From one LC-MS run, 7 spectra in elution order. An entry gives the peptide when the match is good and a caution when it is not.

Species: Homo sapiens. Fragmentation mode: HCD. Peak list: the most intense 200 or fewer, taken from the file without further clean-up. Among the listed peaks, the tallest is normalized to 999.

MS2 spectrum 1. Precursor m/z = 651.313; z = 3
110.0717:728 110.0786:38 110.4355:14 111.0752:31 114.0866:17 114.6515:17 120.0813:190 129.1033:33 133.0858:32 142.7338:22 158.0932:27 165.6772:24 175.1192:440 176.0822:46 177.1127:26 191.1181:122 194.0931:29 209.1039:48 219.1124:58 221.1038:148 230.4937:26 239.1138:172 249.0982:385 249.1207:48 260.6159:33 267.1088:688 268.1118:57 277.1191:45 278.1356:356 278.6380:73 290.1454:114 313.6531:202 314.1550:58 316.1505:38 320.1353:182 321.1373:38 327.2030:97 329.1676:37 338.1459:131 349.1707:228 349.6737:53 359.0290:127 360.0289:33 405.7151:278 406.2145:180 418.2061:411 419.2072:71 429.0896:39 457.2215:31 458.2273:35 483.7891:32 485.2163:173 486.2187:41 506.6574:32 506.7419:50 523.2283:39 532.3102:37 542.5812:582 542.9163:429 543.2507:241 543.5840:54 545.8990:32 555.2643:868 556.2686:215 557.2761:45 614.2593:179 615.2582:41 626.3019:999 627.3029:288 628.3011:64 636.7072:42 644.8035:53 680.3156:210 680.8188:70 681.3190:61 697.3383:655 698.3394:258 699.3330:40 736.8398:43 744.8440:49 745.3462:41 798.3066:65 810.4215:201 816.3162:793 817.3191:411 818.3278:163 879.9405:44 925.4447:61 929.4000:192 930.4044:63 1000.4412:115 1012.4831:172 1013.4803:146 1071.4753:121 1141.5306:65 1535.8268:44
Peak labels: 175.1192 [y1], 290.1454 [y2], 418.2061 [y3], 555.2643 [y4], 278.1356 [y4^2], 626.3019 [y5], 313.6531 [y5^2], 697.3383 [y6], 349.1707 [y6^2], 810.4215 [y7], 405.7151 [y7^2], 925.4447 [y8], 1012.4831 [y9], 506.7419 [y9^2], 1141.5306 [y10], 644.8035 [y11^2], 680.3156 [y12^2], 744.8440 [y13^2], 542.5812 [y14^3], 699.3330 [b12^2], 158.0932 [y1-17], 191.1181 [internal AF-28], 209.1039 [internal AH], 219.1124 [internal AF], 239.1138 [internal HE-28], 249.0982 [internal HE-18], 267.1088 [internal HE], 277.1191 [internal FE], 316.1505 [internal SDL], 320.1353 [internal HEA-18], 338.1459 [internal HEA], 485.2163 [internal HEAF], 110.0717 [H immonium], 120.0813 [F immonium], 111.0752 [H immonium isotope], 268.1118 [internal HE isotope], 278.6380 [y4^2 isotope], 314.1550 [y5^2 isotope], 321.1373 [internal HEA-18 isotope], 349.6737 [y6^2 isotope], 406.2145 [y7^2 isotope], 419.2072 [y3 isotope], 486.2187 [internal HEAF isotope], 542.9163 [y14^3 isotope], 543.2507 [y14^3 2nd isotope], 543.5840 [y14^3 3rd isotope], 556.2686 [y4 isotope], 557.2761 [y4 2nd isotope], 627.3029 [y5 isotope], 628.3011 [y5 2nd isotope], 680.8188 [y12^2 isotope], 681.3190 [y12^2 2nd isotope], 698.3394 [y6 isotope], 745.3462 [y13^2 isotope], 1013.4803 [y9 isotope]
What it could be:
  (ac)-RKHEAFESDLAAHQDR, probability 0.80
  RK(ac)HEAFESDLAAHQDR, probability 0.10
Too few site-determining ions to place the modification firmly.

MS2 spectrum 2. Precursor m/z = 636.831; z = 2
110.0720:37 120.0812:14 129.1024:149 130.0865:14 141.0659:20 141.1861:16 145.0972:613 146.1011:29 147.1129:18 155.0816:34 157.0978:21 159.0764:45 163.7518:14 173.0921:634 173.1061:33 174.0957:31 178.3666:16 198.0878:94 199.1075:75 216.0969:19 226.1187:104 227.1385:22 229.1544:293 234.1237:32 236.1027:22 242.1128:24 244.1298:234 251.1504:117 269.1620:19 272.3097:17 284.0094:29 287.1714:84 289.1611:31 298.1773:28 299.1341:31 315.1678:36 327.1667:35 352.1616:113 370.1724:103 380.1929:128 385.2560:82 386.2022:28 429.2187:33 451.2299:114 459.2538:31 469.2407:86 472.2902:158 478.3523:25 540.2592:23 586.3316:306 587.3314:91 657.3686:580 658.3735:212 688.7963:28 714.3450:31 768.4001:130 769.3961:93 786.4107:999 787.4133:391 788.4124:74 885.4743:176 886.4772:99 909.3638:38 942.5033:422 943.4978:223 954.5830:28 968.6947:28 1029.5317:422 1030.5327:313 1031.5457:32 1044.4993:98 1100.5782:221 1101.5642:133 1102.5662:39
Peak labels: 229.1544 [y2], 385.2560 [y3], 472.2902 [y4], 586.3316 [y5], 657.3686 [y6], 786.4107 [y7], 885.4743 [y8], 942.5033 [y9], 1029.5317 [y10], 1100.5782 [y11], 173.0921 [b2], 244.1298 [b3], 1044.4993 [b11], 768.4001 [y7-18], 155.0816 [b2-18], 226.1187 [b3-18], 370.1724 [b5-18], 469.2407 [b6-18], 145.0972 [a2], 129.1024 [internal GV-28], 141.0659 [internal AS-18], 157.0978 [internal GV], 159.0764 [internal AS], 198.0878 [internal ASG-18], 216.0969 [internal ASG], 315.1678 [internal ASGV], 429.2187 [internal ANSR], 146.1011 [a2 isotope], 174.0957 [b2 isotope], 587.3314 [y5 isotope], 658.3735 [y6 isotope], 787.4133 [y7 isotope], 788.4124 [y7 2nd isotope], 886.4772 [y8 isotope], 1030.5327 [y10 isotope]
What it could be:
  TAASGVEANSRPL, probability 0.99
Formula: C52H89N17O20 | Backbone bonds with an ion: 10 of 12 | Residues whose order the peaks leave open: T1-A2, P12-L13

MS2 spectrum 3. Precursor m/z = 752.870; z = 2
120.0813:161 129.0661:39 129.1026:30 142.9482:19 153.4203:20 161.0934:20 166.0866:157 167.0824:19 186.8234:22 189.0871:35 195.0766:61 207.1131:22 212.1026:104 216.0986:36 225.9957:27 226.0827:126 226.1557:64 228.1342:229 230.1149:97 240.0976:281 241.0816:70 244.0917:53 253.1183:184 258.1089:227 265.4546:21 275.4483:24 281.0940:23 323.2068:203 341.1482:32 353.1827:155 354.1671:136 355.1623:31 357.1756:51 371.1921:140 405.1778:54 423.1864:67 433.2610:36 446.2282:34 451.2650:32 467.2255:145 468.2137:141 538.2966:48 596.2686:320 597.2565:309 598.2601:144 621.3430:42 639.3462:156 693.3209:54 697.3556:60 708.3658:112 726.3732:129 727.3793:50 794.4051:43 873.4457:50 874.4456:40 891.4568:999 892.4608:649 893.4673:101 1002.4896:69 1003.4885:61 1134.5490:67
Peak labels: 166.0866 [y1], 253.1183 [y2], 354.1671 [y3], 697.3556 [y6], 794.4051 [y7], 891.4568 [y8], 446.2282 [y8^2], 1134.5490 [y10], 258.1089 [b2], 371.1921 [b3], 423.1864 [y4-18], 873.4457 [y8-18], 1002.4896 [y9-18], 240.0976 [b2-18], 241.0816 [b2-17], 353.1827 [b3-18], 467.2255 [b4-18], 468.2137 [b4-17], 596.2686 [b5-18], 597.2565 [b5-17], 693.3209 [b6-18], 230.1149 [a2], 161.0934 [internal ST-28], 189.0871 [internal ST], 216.0986 [internal QS], 226.0827 [internal NE-18], 226.1557 [internal PK], 228.1342 [internal LN], 244.0917 [internal NE], 323.2068 [internal PPK], 341.1482 [internal NEP], 357.1756 [internal ELN], 451.2650 [internal PPKQ], 538.2966 [internal PPKQS], 639.3462 [internal PPKQST], 120.0813 [F immonium], 598.2601 [b5-17 isotope], 874.4456 [y8-18 isotope], 892.4608 [y8 isotope], 893.4673 [y8 2nd isotope], 1003.4885 [y9-18 isotope]
What it could be:
  QELNEPPKQSTSF, probability 0.99
Formula: C65H101N17O24 | Backbone bonds with an ion: 8 of 12 | Residues whose order the peaks leave open: Q1-E2, N4-E5, K8-S10

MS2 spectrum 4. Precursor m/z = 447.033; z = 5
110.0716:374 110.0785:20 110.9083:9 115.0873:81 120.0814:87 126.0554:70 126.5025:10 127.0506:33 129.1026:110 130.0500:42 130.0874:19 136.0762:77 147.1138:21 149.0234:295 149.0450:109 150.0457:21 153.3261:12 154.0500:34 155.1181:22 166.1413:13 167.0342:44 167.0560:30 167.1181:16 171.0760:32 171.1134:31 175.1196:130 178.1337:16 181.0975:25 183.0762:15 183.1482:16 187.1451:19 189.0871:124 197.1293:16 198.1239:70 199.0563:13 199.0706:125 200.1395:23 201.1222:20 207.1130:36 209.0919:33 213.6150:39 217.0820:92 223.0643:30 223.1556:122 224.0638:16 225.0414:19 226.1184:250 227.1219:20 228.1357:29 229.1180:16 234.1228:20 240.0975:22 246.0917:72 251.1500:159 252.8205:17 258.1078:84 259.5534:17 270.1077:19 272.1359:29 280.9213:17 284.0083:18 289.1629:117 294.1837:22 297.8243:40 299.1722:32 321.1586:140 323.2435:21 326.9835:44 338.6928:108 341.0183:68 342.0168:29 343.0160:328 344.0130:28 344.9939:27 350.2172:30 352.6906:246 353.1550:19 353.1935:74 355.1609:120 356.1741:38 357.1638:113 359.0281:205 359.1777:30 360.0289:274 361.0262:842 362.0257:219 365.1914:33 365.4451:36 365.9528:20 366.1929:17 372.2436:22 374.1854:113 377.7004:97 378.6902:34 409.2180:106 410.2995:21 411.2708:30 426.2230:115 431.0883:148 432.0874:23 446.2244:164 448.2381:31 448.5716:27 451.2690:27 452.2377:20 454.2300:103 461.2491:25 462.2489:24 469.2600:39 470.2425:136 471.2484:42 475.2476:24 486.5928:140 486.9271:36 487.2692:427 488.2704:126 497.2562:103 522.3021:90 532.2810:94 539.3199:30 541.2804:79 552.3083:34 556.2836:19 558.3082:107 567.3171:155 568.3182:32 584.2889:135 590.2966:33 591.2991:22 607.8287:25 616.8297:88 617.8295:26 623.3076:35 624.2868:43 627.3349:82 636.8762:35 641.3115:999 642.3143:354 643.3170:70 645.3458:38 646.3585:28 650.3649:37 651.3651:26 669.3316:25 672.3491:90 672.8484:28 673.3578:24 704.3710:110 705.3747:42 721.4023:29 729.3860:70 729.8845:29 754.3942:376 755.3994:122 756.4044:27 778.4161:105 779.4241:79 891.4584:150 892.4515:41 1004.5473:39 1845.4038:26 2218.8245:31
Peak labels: 175.1196 [y1], 289.1629 [y2], 426.2230 [y3], 213.6150 [y3^2], 497.2562 [y4], 584.2889 [y5], 641.3115 [y6], 321.1586 [y6^2], 754.3942 [y7], 377.7004 [y7^2], 891.4584 [y8], 297.8243 [y8^3], 1004.5473 [y9], 552.3083 [y10^2], 616.8297 [y11^2], 729.3860 [y13^2], 486.5928 [y13^3], 374.1854 [b3], 487.2692 [b4], 558.3082 [b5], 645.3458 [b6], 272.1359 [y2-17], 623.3076 [y6-18], 624.2868 [y6-17], 607.8287 [y11-18^2], 672.3491 [y12-17^2], 356.1741 [b3-18], 357.1638 [b3-17], 469.2600 [b4-18], 470.2425 [b4-17], 541.2804 [b5-17], 627.3349 [b6-18], 378.6902 [b7-18^2], 171.1134 [internal IG], 189.0871 [internal SE-28], 198.1239 [internal PQ-28], 199.0706 [internal SE-18], 200.1395 [internal NL-28], 201.1222 [internal EV-28], 217.0820 [internal SE], 223.1556 [internal LH-28], 226.1184 [internal PQ], 228.1357 [internal NL], 229.1180 [internal EV], 240.0975 [internal QE-18], 246.0917 [internal MN], 251.1500 [internal LH], 258.1078 [internal QE], 299.1722 [internal NLA], 350.2172 [internal VLH], 353.1550 [internal GSAH], 355.1609 [internal EPQ], 359.1777 [internal MNL], 454.2300 [internal PQEV], 567.3171 [internal PQEVL], 704.3710 [internal PQEVLH], 110.0716 [H immonium], 227.1219 [internal PQ isotope], 471.2484 [b4-17 isotope], 486.9271 [y13^3 isotope], 488.2704 [b4 isotope], 568.3182 [internal PQEVL isotope], 642.3143 [y6 isotope], 643.3170 [y6 2nd isotope], 672.8484 [y12-17^2 isotope], 705.3747 [internal PQEVLH isotope], 729.8845 [y13^2 isotope], 755.3994 [y7 isotope], 756.4044 [y7 2nd isotope]
What it could be:
  KMNLASEPQEVLHIGSAHNR, probability 0.99
Formula: C94H155N31O30S | Backbone bonds with an ion: 16 of 19 | Residues whose order the peaks leave open: K1-N3, P8-Q9

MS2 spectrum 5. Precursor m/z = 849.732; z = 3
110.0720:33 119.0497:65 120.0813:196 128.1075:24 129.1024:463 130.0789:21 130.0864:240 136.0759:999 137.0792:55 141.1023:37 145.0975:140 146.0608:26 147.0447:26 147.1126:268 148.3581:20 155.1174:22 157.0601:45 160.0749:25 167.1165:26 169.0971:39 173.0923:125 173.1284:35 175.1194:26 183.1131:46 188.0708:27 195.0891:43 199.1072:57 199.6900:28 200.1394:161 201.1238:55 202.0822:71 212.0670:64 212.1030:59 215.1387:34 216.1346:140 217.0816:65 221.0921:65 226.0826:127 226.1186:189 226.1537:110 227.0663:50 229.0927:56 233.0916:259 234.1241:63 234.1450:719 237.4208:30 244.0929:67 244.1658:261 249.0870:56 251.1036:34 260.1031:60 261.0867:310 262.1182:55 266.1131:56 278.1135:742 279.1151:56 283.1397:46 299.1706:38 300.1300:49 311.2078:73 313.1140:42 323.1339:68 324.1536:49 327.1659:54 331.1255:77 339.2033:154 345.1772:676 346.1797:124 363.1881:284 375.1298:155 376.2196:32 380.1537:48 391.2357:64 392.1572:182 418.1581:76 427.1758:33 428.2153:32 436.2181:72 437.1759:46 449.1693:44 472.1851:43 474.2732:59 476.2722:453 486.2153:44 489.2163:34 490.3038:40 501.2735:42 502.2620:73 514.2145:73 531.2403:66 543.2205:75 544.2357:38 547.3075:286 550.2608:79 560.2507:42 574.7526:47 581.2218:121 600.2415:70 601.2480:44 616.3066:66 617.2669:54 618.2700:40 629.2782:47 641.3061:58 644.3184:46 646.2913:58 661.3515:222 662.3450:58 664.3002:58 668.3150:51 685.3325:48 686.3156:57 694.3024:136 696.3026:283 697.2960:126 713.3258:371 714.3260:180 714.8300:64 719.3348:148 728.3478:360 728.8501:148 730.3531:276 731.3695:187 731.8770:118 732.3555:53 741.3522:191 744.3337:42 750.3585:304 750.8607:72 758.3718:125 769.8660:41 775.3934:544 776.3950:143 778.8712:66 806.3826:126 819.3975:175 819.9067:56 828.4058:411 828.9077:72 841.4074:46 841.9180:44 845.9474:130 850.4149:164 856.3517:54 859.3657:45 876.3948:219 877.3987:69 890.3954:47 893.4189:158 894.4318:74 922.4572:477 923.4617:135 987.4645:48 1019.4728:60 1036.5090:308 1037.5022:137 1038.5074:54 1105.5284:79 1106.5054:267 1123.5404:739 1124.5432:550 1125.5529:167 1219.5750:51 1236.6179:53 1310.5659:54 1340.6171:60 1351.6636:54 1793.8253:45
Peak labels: 147.1126 [y1], 234.1450 [y2], 363.1881 [y3], 476.2722 [y4], 547.3075 [y5], 661.3515 [y6], 775.3934 [y7], 922.4572 [y8], 1036.5090 [y9], 1123.5404 [y10], 1236.6179 [y11], 278.1135 [b2], 392.1572 [b3], 560.2507 [b5], 617.2669 [b6], 730.3531 [b7], 893.4189 [b8], 1310.5659 [b12], 129.1024 [y1-18], 130.0864 [y1-17], 216.1346 [y2-18], 345.1772 [y3-18], 173.0923 [y3-18^2], 644.3184 [y6-17], 758.3718 [y7-17], 1019.4728 [y9-17], 1105.5284 [y10-18], 1106.5054 [y10-17], 260.1031 [b2-18], 261.0867 [b2-17], 375.1298 [b3-17], 472.1851 [b4-17], 543.2205 [b5-17], 600.2415 [b6-17], 713.3258 [b7-17], 876.3948 [b8-17], 141.1023 [internal PA-28], 169.0971 [internal PA], 173.1284 [internal IS-28], 183.1131 [internal IS-18], 201.1238 [internal IS], 202.0822 [internal SN], 212.1030 [internal NP], 217.0816 [internal SE], 226.0826 [internal EN-18], 226.1186 [internal PAG], 229.0927 [internal NN], 233.0916 [internal YS-18], 234.1241 [internal NF-28], 244.0929 [internal EN], 251.1036 [internal YS], 262.1182 [internal NF], 283.1397 [internal NPA], 299.1706 [internal NAL], 300.1300 [internal NNA], 313.1140 [internal SEN-18], 331.1255 [internal SEN], 339.2033 [internal PAGL], 418.1581 [internal SSEN], 428.2153 [internal NALE], 120.0813 [F immonium], 136.0759 [Y immonium], 137.0792 [Y immonium isotope], 279.1151 [b2 isotope], 346.1797 [y3-18 isotope], 601.2480 [b6-17 isotope], 618.2700 [b6 isotope], 714.3260 [b7-17 isotope], 776.3950 [y7 isotope], 877.3987 [b8-17 isotope], 923.4617 [y8 isotope], 1124.5432 [y10 isotope], 1125.5529 [y10 2nd isotope]
What it could be:
  YNNPAGLYSSENISNFNNALESK isolated at M+1, probability 0.90
Formula: C110H164N30O40 | Backbone bonds with an ion: 17 of 22 | Residues whose order the peaks leave open: Y1-N2, P4-A5, S9-N12

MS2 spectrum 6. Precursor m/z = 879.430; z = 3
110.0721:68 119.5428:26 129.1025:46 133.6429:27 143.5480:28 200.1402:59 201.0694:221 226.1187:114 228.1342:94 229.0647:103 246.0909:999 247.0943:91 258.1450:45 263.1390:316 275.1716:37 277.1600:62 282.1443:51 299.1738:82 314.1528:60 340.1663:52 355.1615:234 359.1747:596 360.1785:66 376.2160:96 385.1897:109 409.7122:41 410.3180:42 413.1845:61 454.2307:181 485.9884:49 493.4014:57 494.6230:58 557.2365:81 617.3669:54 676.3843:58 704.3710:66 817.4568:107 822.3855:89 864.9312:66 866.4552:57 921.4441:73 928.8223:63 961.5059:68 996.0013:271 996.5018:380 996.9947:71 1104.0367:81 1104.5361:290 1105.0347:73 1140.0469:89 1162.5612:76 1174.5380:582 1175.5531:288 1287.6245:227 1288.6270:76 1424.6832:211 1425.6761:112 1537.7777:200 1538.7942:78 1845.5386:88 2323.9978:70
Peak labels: 263.1390 [y2], 822.3855 [y7], 1174.5380 [y11], 1287.6245 [y12], 1424.6832 [y13], 1537.7777 [y14], 996.0013 [y18^2], 1104.0367 [y20^2], 246.0909 [b2], 359.1747 [b3], 229.0647 [b2-17], 413.1845 [b4-17], 200.1402 [internal NL-28], 226.1187 [internal PQ], 228.1342 [internal NL], 258.1450 [internal IGS], 299.1738 [internal NLA], 355.1615 [internal EPQ], 454.2307 [internal PQEV], 704.3710 [internal PQEVLH], 110.0721 [H immonium], 247.0943 [b2 isotope], 360.1785 [b3 isotope], 996.5018 [y18^2 isotope], 996.9947 [y18^2 2nd isotope], 1288.6270 [y12 isotope], 1425.6761 [y13 isotope], 1538.7942 [y14 isotope]
What it could be:
  MNLASEPQEVLHIGSAHNRSAMPF, probability 0.90
Formula: C113H178N34O35S2 | Backbone bonds with an ion: 10 of 23 | Residues whose order the peaks leave open: M1-N2, S5-E6, P7-V10, G14-H17, N18-M22, P23-F24

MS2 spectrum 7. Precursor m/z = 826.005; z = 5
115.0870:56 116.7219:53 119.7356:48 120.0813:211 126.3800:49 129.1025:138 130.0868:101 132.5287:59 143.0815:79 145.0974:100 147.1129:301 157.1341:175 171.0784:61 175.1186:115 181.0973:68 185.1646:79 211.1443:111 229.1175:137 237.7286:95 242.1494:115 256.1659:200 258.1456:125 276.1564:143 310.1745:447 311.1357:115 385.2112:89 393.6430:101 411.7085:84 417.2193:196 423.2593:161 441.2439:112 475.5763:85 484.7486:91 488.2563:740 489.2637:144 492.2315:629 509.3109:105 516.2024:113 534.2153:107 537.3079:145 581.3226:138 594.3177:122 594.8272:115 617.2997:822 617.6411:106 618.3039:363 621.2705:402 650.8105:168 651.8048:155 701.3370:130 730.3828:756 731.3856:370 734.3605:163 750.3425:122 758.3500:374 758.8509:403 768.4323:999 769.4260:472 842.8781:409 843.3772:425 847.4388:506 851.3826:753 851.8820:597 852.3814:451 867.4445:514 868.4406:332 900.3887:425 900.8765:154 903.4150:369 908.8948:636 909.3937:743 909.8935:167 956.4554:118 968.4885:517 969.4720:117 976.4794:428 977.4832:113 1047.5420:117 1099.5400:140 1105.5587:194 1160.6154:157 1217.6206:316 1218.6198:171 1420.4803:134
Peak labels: 175.1186 [y1], 417.2193 [y3], 488.2563 [y4], 617.2997 [y5], 730.3828 [y6], 867.4445 [y7], 968.4885 [y8], 484.7486 [y8^2], 650.8105 [y11^2], 758.3500 [y13^2], 851.3826 [y15^2], 908.8948 [y16^2], 900.3887 [y16-17^2], 256.1659 [internal AAL], 441.2439 [internal PGSKA], 489.2637 [y4 isotope], 618.3039 [y5 isotope], 731.3856 [y6 isotope], 758.8509 [y13^2 isotope], 851.8820 [y15^2 isotope], 852.3814 [y15^2 2nd isotope], 868.4406 [y7 isotope], 909.3937 [y16^2 isotope], 909.8935 [y16^2 2nd isotope]
What it could be:
  SRVTPGSKAALAN(deam)LC(cam)IGDVITAIDGENTSNMTHLEAQNR, probability 0.65
  SRVTPGSKAALANLC(cam)IGDVITAIDGENTSNMTHLEAQNR isolated at M+1, probability 0.25
The extra dalton could be deamidation or an isotope peak.